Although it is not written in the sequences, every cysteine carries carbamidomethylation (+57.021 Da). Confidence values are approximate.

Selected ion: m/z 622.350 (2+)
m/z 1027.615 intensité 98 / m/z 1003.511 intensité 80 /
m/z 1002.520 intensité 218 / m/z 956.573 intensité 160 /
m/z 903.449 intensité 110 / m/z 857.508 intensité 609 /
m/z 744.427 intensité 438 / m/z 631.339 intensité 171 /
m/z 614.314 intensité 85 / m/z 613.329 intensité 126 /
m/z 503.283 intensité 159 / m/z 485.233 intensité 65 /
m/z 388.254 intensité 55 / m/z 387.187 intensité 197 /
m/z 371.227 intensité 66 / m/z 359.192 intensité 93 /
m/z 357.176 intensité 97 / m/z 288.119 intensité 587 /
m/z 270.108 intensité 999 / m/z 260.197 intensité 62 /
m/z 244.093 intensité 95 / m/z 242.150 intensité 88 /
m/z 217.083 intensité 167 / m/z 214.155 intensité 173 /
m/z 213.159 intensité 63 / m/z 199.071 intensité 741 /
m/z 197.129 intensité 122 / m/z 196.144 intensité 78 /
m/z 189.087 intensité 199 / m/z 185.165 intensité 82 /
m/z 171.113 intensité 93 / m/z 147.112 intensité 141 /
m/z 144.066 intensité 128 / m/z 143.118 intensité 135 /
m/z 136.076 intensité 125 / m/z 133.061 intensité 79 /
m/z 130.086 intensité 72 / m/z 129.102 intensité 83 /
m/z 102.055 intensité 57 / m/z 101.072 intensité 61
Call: DTAVILQDQLK [99%]
Chemical formula: C54H94N14O19
Share of listed intensity explained: 86%
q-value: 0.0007
Neutral mass: 1242.685 Da
Order not shown by the fragments: D1-T2
Annotation: 101.072 is immonium Q | 129.102 is y1-18 | 130.086 is y1-17 | 143.118 is int. AV-28 | 147.112 is y1 | 171.113 is int. AV | 185.165 is int. VI-28 | 189.087 is a2 | 199.071 is b2-18 | 213.159 is int. VI | 214.155 is int. LQ-28 | 217.083 is b2 | 242.150 is int. LQ | 244.093 is int. QD | 260.197 is y2 | 270.108 is b3-18 | 288.119 is b3 | 357.176 is int. LQD | 359.192 is a4 | 371.227 is y3-17 | 387.187 is b4 | 388.254 is y3 | 485.233 is int. LQDQ | 503.283 is y4 | 613.329 is y5-18 | 614.314 is y5-17 | 631.339 is y5 | 744.427 is y6 | 857.508 is y7 | 956.573 is y8 | 1027.615 is y9

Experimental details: Cleavage enzyme: trypsin. Fragmentation by HCD; spectra measured on Q Exactive HF.